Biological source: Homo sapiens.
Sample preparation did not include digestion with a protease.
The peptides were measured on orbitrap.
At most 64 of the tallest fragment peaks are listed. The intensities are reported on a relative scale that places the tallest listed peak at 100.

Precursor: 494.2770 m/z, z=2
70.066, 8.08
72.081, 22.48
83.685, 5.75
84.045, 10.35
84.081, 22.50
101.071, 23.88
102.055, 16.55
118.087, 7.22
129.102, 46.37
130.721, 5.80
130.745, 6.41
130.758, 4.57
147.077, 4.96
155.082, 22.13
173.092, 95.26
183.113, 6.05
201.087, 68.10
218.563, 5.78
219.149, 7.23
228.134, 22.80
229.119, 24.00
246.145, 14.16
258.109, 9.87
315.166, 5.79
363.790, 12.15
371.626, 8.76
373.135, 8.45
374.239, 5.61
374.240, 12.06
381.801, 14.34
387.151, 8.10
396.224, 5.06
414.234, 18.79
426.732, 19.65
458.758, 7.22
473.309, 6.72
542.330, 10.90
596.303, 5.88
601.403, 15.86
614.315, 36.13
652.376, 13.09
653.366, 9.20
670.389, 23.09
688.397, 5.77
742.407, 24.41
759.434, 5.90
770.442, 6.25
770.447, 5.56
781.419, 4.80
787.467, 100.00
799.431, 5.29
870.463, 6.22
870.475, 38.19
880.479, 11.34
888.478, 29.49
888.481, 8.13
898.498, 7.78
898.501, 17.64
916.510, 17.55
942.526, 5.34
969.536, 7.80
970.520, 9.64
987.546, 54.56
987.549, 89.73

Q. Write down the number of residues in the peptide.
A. Residues: 9.

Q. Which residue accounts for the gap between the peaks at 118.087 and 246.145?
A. Between the peaks lies a gap of 128.058, matching glutamine (Q), for which the residue mass is 128.059.

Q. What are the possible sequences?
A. AEGEKVKQV
Reliability: 99%
Other candidates: none

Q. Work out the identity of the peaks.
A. 72.081 [immonium V], 84.045 [immonium E-H2O], 84.081 [immonium K-NH3], 101.071 [immonium Q], 102.055 [immonium E], 118.087 [y1], 173.092 [a2], 201.087 [b2], 228.134 [y2-H2O], 229.119 [y2-NH3], 246.145 [y2], 258.109 [b3], 315.166 [GEK internal], 374.240 [y3], 387.151 [b4], 414.234 [GEKV internal], 426.732 [b8-H2O²⁺], 458.758 [y8²⁺], 473.309 [y4], 596.303 [b6-H2O], 601.403 [y5], 614.315 [b6], 742.407 [b7], 770.442 [y7-NH3], 787.467 [y7], 870.463 [b8], 898.498 [y8-H2O], 916.510 [y8], 987.546 [parent]